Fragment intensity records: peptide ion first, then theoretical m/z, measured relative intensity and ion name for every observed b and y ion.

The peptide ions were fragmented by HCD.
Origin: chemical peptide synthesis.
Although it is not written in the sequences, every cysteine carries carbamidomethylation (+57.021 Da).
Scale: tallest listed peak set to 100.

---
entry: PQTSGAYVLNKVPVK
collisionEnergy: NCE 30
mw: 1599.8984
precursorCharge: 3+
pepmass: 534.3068
mz_values: [147.113,226.119,246.181,327.166,342.724,343.234,399.266,414.198,442.302,448.800,471.220,530.332,542.257,570.397,594.361,629.843,637.877,678.370,684.440,688.401,705.320,727.904,752.430,797.524,804.389,896.593,917.473,1059.656]
intensity_values: [51,62,9,21,9,100,18,2,25,12,6,9,44,17,10,23,24,11,70,76,63,6,28,76,34,21,5,9]
ion: ["y1","b2","y2","b3","y6^2+","y3","y7^2+","b4","y4","y8^2+","b5","y9^2+","b6","y5","y11^2+","b12^2+","y12^2+","b13^2+","y6","y13^2+","b7","b14^2+","y14^2+","y7","b8","y8","b9","y9"]

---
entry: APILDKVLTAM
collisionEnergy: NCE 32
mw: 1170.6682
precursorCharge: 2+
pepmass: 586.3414
mz_values: [150.058,169.097,221.095,282.181,322.143,395.265,435.227,476.297,510.292,511.816,550.823,638.387,662.391,737.456,777.417,850.540,890.502,951.587,1003.586,1022.624]
intensity_values: [89,97,49,42,17,17,6,17,10,5,48,12,13,30,52,27,100,39,42,13]
ion: ["y1","b2","y2","b3","y3","b4","y4","b9^2+","b5","b10^2+","y10^2+","b6","y6","b7","y7","b8","y8","b9","y9","b10"]

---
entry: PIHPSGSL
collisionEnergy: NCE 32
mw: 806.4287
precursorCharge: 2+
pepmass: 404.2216
mz_values: [110.071,132.102,211.144,219.134,266.648,276.155,295.158,338.674,348.203,363.187,445.256,460.240,532.288,589.309,597.299,676.341,710.383]
intensity_values: [95,90,4,38,12,3,17,9,100,3,2,24,5,23,4,32,4]
ion: ["immonium H","y1","b2","y2","b5^2+","y3","b6^2+","b7^2+","b3","y4","b4","y5","b5","b6","y6","b7","y7"]

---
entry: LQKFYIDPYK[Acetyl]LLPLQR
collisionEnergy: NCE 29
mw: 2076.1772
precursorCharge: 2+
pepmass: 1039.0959
mz_values: [175.119,242.150,303.178,370.245,513.314,517.313,626.398,680.377,739.482,793.461,908.488,918.525,1072.651,1169.704,1284.731,1338.709,1397.815,1451.793,1560.878,1564.877,1707.947,1836.042]
intensity_values: [5,31,2,10,42,31,10,13,7,13,17,15,1,100,35,2,21,1,17,3,10,2]
ion: ["y1","b2","y2","b3","y4","b4","y5","b5","y6","b6","b7","y14^2+","y8","y9","y10","b10","y11","b11","y12","b12","y13","y14"]

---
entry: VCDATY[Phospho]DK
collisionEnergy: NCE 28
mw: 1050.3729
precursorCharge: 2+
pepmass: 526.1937
mz_values: [147.113,260.106,375.133,476.660,505.169,606.217,677.254,792.281,952.312]
intensity_values: [3,28,5,39,16,21,39,100,32]
ion: ["y1","b2","b3","y7^2+","y3","y4","y5","y6","y7"]